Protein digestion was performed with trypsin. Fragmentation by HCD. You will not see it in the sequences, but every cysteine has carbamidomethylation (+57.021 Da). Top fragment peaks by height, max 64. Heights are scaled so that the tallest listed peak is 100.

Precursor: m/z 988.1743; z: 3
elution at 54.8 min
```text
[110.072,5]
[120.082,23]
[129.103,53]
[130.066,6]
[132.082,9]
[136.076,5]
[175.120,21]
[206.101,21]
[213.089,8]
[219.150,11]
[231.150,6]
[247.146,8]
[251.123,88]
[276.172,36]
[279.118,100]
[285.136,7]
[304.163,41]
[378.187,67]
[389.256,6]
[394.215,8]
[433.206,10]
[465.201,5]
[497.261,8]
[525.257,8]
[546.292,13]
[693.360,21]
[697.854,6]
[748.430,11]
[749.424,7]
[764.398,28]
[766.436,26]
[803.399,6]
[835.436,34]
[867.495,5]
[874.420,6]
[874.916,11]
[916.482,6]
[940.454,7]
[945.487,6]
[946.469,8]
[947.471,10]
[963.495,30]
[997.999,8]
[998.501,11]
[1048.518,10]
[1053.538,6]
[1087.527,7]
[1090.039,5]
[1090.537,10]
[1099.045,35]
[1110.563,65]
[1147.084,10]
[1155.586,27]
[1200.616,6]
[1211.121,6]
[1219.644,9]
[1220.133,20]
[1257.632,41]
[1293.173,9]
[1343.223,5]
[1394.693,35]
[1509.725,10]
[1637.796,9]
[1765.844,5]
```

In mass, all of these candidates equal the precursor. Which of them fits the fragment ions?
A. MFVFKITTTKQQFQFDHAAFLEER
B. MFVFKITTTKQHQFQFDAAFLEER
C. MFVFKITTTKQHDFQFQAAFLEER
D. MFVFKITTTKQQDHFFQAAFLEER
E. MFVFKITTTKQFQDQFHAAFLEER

Best fit: D
Ion matches (b and y): 24 for A, 22 for B, 24 for C, 26 for D and 22 for E.

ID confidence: 0.99
Interpreted peaks: 279.118 [b2+], 251.123 [a2+], 378.187 [b3+], 1110.563 [y9+], 1257.632 [y10+], 304.163 [y2+], 276.172 [FK internal], 1099.045 [y18++], 1394.693 [y11+], 835.436 [y7+], 963.495 [y8+], 764.398 [y6+], 1155.586 [y19++], 766.436 [b6+], 120.082 [immonium F], 175.120 [y1+], 693.360 [y5+], 546.292 [y4+], 998.501 [y16++ isotope], 874.916 [y14-NH3++], 748.430 [b6-H2O+], 219.150 [FV-CO internal], 1509.725 [y12+], 947.471 [y15++], 1048.518 [y17++], 1090.537 [y18-NH3++], 433.206 [y3+], 1147.084 [y19-NH3++], 1293.173 [y21++], 1219.644 [y20++], 1637.796 [y13+], 247.146 [FV internal], 525.257 [b4+], 394.215 [FVF internal], 946.469 [y8-NH3+], 997.999 [y16++], 497.261 [a4+], 285.136 [HF internal], 697.854 [y11++], 874.420 [y14-H2O++], 945.487 [y8-H2O+], 389.256 [FKI internal], 1211.121 [y20-NH3++], 1765.844 [y14+], 1090.039 [y18-H2O++], 110.072 [immonium H]